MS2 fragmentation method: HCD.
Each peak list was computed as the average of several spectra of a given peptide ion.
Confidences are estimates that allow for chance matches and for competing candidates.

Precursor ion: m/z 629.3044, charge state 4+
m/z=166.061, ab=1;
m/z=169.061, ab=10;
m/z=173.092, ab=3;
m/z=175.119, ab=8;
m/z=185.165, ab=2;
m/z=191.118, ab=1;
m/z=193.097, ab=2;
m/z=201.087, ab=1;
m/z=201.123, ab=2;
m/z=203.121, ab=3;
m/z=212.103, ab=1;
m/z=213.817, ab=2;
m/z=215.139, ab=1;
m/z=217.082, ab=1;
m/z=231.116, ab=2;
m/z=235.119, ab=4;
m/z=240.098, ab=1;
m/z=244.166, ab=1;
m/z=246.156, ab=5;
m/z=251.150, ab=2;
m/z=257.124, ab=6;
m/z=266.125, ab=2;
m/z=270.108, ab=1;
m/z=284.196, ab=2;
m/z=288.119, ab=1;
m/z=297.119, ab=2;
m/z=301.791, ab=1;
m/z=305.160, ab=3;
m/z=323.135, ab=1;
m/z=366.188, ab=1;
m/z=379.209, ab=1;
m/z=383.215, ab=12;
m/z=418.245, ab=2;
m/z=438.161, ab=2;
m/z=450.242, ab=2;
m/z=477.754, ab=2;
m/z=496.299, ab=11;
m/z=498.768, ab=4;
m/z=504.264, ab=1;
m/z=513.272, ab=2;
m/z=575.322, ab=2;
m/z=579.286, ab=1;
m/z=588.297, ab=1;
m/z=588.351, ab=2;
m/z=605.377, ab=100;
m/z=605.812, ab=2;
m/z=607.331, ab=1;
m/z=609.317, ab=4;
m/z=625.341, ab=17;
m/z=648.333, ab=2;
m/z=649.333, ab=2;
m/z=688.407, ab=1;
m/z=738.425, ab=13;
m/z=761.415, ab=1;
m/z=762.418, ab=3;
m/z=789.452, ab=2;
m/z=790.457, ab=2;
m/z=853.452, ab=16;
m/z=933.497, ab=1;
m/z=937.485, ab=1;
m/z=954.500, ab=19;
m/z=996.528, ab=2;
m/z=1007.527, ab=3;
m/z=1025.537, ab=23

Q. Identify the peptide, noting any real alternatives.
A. VMIHQPLGGY[Phospho]QGQATDIEIHAR
Chance of being right: 0.99

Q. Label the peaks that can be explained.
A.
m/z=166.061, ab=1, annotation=?;
m/z=169.061, ab=10, annotation=?;
m/z=173.092, ab=3, annotation=AT internal;
m/z=175.119, ab=8, annotation=y1;
m/z=185.165, ab=2, annotation=?;
m/z=191.118, ab=1, annotation=?;
m/z=193.097, ab=2, annotation=?;
m/z=201.087, ab=1, annotation=?;
m/z=201.123, ab=2, annotation=?;
m/z=203.121, ab=3, annotation=a2;
m/z=212.103, ab=1, annotation=?;
m/z=213.817, ab=2, annotation=?;
m/z=215.139, ab=1, annotation=?;
m/z=217.082, ab=1, annotation=TD internal;
m/z=231.116, ab=2, annotation=b2;
m/z=235.119, ab=4, annotation=?;
m/z=240.098, ab=1, annotation=?;
m/z=244.166, ab=1, annotation=?;
m/z=246.156, ab=5, annotation=y2;
m/z=251.150, ab=2, annotation=IH internal;
m/z=257.124, ab=6, annotation=GQA internal;
m/z=266.125, ab=2, annotation=HQ internal;
m/z=270.108, ab=1, annotation=ATD-18 internal;
m/z=284.196, ab=2, annotation=?;
m/z=288.119, ab=1, annotation=ATD internal;
m/z=297.119, ab=2, annotation=?;
m/z=301.791, ab=1, annotation=?;
m/z=305.160, ab=3, annotation=b5^2;
m/z=323.135, ab=1, annotation=?;
m/z=366.188, ab=1, annotation=y3-17;
m/z=379.209, ab=1, annotation=IHQ internal;
m/z=383.215, ab=12, annotation=y3;
m/z=418.245, ab=2, annotation=?;
m/z=438.161, ab=2, annotation=?;
m/z=450.242, ab=2, annotation=?;
m/z=477.754, ab=2, annotation=y8^2;
m/z=496.299, ab=11, annotation=y4;
m/z=498.768, ab=4, annotation=?;
m/z=504.264, ab=1, annotation=y9-18^2;
m/z=513.272, ab=2, annotation=y9^2;
m/z=575.322, ab=2, annotation=?;
m/z=579.286, ab=1, annotation=?;
m/z=588.297, ab=1, annotation=?;
m/z=588.351, ab=2, annotation=?;
m/z=605.377, ab=100, annotation=?;
m/z=605.812, ab=2, annotation=y11^2;
m/z=607.331, ab=1, annotation=y5-18;
m/z=609.317, ab=4, annotation=b5;
m/z=625.341, ab=17, annotation=y5;
m/z=648.333, ab=2, annotation=?;
m/z=649.333, ab=2, annotation=?;
m/z=688.407, ab=1, annotation=?;
m/z=738.425, ab=13, annotation=y6;
m/z=761.415, ab=1, annotation=?;
m/z=762.418, ab=3, annotation=?;
m/z=789.452, ab=2, annotation=?;
m/z=790.457, ab=2, annotation=?;
m/z=853.452, ab=16, annotation=y7;
m/z=933.497, ab=1, annotation=b9;
m/z=937.485, ab=1, annotation=?;
m/z=954.500, ab=19, annotation=y8;
m/z=996.528, ab=2, annotation=?;
m/z=1007.527, ab=3, annotation=y9-18;
m/z=1025.537, ab=23, annotation=y9

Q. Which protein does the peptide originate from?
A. ATP-dependent Clp protease proteolytic subunit (clpP, P0A6G7), residues 133 to 154.

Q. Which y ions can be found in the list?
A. y1, y2, y3, y4, y5, y6, y7, y8, y9 and y11.

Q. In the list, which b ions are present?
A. b2, b5 and b9.